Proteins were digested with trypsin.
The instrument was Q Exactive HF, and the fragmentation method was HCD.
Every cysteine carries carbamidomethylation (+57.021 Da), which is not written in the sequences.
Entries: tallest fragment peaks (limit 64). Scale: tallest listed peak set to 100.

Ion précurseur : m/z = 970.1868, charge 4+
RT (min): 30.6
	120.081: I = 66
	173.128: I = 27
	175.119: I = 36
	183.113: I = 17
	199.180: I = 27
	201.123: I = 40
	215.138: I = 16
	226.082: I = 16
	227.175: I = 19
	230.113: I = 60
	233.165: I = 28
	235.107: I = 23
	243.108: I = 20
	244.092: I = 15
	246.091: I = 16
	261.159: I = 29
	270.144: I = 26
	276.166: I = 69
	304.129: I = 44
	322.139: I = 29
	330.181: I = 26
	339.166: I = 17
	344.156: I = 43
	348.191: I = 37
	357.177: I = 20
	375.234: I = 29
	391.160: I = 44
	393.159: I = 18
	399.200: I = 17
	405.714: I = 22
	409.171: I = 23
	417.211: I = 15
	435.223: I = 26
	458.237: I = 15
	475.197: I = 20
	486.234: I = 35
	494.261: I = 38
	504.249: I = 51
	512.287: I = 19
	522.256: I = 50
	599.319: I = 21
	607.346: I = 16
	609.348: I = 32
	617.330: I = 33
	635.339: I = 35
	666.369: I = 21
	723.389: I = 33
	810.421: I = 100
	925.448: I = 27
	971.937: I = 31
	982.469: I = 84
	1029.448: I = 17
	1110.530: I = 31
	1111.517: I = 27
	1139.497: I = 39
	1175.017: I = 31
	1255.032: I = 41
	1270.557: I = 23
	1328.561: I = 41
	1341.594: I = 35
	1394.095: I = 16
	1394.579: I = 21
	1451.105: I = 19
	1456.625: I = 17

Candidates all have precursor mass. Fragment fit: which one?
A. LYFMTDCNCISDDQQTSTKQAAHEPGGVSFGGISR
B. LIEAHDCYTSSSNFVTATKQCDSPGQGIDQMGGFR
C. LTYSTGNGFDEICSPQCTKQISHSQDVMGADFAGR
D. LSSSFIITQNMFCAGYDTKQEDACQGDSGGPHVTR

Answer: D, LSSSFIITQNMFCAGYDTKQEDACQGDSGGPHVTR. Ion matches (b and y): 3 for A, 2 for B, 2 for C and 24 for D.

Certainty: 99%
Matched peaks: 175.119 y1, 276.166 y2, 375.234 y3, 609.348 y5, 666.369 y6, 723.389 y7, 810.421 y8, 405.714 y8²⁺, 925.448 y9, 982.469 y10, 1110.530 y11, 1270.557 y12, 1341.594 y13, 1456.625 y14, 971.937 y18²⁺, 1029.448 y19²⁺, 1139.497 y21²⁺, 1175.017 y22²⁺, 1255.032 y23²⁺, 1328.561 y24²⁺, 1451.105 y26²⁺, 201.123 b2, 522.256 b5, 635.339 b6, 183.113 b2-H2O, 270.144 b3-H2O, 357.177 b4-H2O, 504.249 b5-H2O, 617.330 b6-H2O, 173.128 a2, 494.261 a5, 607.346 a6, 199.180 internal II-CO, 215.138 internal IT, 227.175 internal II, 230.113 internal TQ, 233.165 internal FI-CO, 235.107 internal SF, 243.108 internal QN, 246.091 internal NM, 261.159 internal FI, 304.129 internal SSF-H2O, 322.139 internal SSF, 330.181 internal SFI-H2O, 344.156 internal TQN, 348.191 internal SFI, 393.159 internal NMF, 409.171 internal SSSF, 435.223 internal SSFI, 475.197 internal TQNM, 120.081 immonium F